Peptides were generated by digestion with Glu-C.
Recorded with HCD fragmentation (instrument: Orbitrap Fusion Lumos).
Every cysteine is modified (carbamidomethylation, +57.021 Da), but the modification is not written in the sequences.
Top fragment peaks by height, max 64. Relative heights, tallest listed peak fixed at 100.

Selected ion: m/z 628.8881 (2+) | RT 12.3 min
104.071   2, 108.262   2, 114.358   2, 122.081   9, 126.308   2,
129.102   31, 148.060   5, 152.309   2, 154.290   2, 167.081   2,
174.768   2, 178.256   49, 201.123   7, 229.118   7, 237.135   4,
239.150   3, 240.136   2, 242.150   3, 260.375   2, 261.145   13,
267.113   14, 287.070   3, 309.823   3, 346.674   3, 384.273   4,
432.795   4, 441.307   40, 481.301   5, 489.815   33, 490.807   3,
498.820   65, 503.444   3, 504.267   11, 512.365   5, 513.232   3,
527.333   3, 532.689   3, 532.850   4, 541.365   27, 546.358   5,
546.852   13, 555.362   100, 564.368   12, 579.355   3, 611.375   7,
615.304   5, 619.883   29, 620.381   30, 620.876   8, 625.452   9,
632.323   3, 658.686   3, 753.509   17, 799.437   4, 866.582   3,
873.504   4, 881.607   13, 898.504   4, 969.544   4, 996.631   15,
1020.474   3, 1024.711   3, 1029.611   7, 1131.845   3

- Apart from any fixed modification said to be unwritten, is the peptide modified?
  No, there is none to report.

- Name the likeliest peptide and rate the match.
  #1 VKRKLQKDLE (confidence 99%)

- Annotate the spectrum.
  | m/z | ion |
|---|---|
| 148.060 | y1 |
| 201.123 | internal DL-CO |
| 229.118 | internal DL |
| 242.150 | internal LQ |
| 261.145 | y2 |
| 384.273 | b3 |
| 432.795 | b7-NH3²⁺ |
| 441.307 | b7²⁺ |
| 489.815 | b8-H2O²⁺ |
| 498.820 | b8²⁺ |
| 504.267 | y4 |
| 512.365 | b4 |
| 546.358 | b9-H2O²⁺ |
| 546.852 | b9-NH3²⁺ |
| 555.362 | b9²⁺ |
| 579.355 | y9²⁺ |
| 615.304 | y5-NH3 |
| 619.883 | p-H2O²⁺ |
| 620.381 | p-NH3²⁺ |
| 625.452 | b5 |
| 632.323 | y5 |
| 753.509 | b6 |
| 873.504 | y7 |
| 881.607 | b7 |
| 996.631 | b8 |
| 1029.611 | y8 |